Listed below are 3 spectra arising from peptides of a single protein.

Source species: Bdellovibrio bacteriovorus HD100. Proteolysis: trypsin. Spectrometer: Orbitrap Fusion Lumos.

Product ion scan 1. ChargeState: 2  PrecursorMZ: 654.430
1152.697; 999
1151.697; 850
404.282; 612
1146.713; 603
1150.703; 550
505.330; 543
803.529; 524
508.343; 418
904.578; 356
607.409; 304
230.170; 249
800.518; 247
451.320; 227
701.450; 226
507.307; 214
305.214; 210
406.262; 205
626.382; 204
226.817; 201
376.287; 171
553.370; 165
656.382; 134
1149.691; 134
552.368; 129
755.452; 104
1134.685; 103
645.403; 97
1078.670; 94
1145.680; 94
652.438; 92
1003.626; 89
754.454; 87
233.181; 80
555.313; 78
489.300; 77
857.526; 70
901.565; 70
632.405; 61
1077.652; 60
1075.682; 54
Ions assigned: 404.282 (b(1)); 505.330 (b(2)); 803.529 (y(5)); 508.343 (y(2)); 904.578 (y(6)); 607.409 (y(3)); 800.518 (b(5)); 451.320 (y(1)); 701.450 (b(4)); 305.214 (tag ion); 376.287 (a(1))
Putative peptide: (tmtpro)-VTPVVGK(tmtpro) [fairly confident]

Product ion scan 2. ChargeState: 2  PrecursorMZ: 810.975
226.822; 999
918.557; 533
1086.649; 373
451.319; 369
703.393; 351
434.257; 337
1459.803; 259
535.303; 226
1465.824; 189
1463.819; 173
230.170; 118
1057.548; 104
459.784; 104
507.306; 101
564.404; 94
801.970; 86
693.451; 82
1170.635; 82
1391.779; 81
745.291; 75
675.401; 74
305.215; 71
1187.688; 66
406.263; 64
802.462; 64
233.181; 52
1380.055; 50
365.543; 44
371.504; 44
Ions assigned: 918.557 (y(5)); 1086.649 (y(7)); 451.319 (y(1)); 703.393 (b(4)); 434.257 (b(1)); 535.303 (b(2)); 1057.548 (b(7)); 459.784 (y(5)²⁺); 507.306 (a(2)); 564.404 (y(2)); 801.970 (parent-H2O²⁺); 693.451 (y(3)); 1170.635 (b(8)); 675.401 (a(4)); 305.215 (tag ion); 1187.688 (y(8)); 406.263 (a(1)); 802.462 (parent-NH3²⁺)
Putative peptide: (tmtpro)-ETPAPQEIK(tmtpro) [confident]

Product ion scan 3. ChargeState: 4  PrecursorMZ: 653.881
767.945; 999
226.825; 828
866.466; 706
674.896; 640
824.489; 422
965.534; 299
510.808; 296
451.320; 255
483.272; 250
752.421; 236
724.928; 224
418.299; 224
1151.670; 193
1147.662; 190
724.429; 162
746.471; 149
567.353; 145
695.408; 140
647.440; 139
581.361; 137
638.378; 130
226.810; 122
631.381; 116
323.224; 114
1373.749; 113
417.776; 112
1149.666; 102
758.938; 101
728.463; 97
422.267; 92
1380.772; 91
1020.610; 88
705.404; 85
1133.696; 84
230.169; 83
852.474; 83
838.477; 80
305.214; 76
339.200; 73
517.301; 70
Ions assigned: 767.945 (y(12)²⁺); 866.466 (b(6)); 674.896 (y(10)²⁺); 824.489 (y(13)²⁺); 965.534 (b(7)); 510.808 (y(7)²⁺); 752.421 (b(5)); 724.928 (y(11)²⁺ isotope); 418.299 (b(1)); 724.429 (y(11)²⁺); 567.353 (y(8)²⁺); 695.408 (b(4)); 581.361 (b(2)); 638.378 (b(3)); 631.381 (y(9)²⁺); 417.776 (y(5)²⁺); 758.938 (y(12)-H2O²⁺); 1020.610 (y(7)); 1133.696 (y(8)); 838.477 (a(6)); 305.214 (tag ion)
Putative peptide: (tmtpro)-IYGGGNVISVSQIGEGIGK(tmtpro)R [confident]

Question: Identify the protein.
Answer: Probable chemoreceptor glutamine deamidase CheD (cheB, Q6MQ99).

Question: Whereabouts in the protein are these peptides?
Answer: IYGGGNVISVSQIGEGIGKR (87-106), ETPAPQEIK (307-315), VTPVVGK (383-389).

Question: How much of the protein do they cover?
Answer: Sequence coverage: 36/520 residues, 7%.